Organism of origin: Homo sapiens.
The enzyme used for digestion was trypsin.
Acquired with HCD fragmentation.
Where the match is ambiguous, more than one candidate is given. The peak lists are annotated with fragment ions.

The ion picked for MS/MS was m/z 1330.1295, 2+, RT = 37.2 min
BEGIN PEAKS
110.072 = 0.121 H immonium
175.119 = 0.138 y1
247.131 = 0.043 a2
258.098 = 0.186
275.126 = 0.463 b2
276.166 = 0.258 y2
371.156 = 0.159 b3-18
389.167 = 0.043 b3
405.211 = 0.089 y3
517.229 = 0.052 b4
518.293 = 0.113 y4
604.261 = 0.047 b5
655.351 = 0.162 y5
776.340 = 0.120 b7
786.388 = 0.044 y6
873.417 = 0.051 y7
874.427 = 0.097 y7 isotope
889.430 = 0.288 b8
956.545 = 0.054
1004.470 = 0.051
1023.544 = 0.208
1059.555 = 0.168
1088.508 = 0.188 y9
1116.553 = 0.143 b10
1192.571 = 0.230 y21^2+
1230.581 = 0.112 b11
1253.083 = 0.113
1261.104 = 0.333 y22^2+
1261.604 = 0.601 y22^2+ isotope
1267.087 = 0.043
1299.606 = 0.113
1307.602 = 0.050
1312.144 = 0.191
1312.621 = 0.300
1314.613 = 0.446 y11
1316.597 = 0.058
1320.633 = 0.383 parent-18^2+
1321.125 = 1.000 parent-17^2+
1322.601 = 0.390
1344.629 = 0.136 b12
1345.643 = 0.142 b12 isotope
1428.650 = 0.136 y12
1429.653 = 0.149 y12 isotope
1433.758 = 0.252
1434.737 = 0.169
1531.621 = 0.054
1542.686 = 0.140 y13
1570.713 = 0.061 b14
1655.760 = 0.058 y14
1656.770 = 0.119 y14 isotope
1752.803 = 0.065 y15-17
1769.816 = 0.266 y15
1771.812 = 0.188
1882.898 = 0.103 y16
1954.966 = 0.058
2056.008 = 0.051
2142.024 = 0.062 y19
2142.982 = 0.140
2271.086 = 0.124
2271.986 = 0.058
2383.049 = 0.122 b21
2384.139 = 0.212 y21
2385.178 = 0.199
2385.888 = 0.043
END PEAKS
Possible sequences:
#1 HHNQSTAINLNNPESQSMHLETR via the M+1 peak (confidence 90%)
Mods: none | Molecular formula: C108H172N38O39S | Calculated monoisotopic mass: 2657.2365 Da | Intensity explained: 70% | Cleavages seen: 19 of 22 | Protein: Eukaryotic translation initiation factor 3 subunit A (EIF3A, Q14152) | Residues: 211-233 | Measured neutral mass: 2658.244 Da (M+1 peak) | Order not fixed by the main ion series: T6-A7, P13-E14, S15-Q16